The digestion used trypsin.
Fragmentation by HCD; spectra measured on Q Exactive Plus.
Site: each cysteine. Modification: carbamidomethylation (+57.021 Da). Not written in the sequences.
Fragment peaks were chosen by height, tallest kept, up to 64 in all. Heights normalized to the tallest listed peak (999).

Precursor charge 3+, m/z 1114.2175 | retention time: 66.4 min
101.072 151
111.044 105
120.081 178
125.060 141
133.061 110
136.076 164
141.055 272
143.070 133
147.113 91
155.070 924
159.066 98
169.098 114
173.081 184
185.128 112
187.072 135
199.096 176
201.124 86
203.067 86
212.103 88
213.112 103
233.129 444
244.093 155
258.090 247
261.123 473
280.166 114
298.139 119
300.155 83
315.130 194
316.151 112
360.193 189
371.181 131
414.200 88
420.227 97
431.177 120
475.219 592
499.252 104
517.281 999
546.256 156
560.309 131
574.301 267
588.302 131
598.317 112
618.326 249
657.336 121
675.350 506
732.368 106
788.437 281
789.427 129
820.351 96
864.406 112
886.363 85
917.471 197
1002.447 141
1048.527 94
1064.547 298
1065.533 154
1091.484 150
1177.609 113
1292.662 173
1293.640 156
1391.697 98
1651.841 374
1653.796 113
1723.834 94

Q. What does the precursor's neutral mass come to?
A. Subtract 1.00728 from the m/z and multiply the result by 3: 3339.631 Da.

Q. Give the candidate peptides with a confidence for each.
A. DSLDFDQTVALADKVAPYVDIFEIGTPCIK
Est. probability: 90%
Other possibilities: none found

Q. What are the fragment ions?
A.
101.072	immonium Q
120.081	immonium F
136.076	immonium Y
147.113	y1
203.067	b2
298.139	b3-H2O
300.155	internal LAD
316.151	b3
360.193	internal PYV
420.227	y3
431.177	b4
475.219	internal PYVD
517.281	y4
588.302	internal PYVDI
618.326	y5
657.336	y6-H2O
675.350	y6
788.437	y7
917.471	y8
1064.547	y9
1292.662	y11
1651.841	y14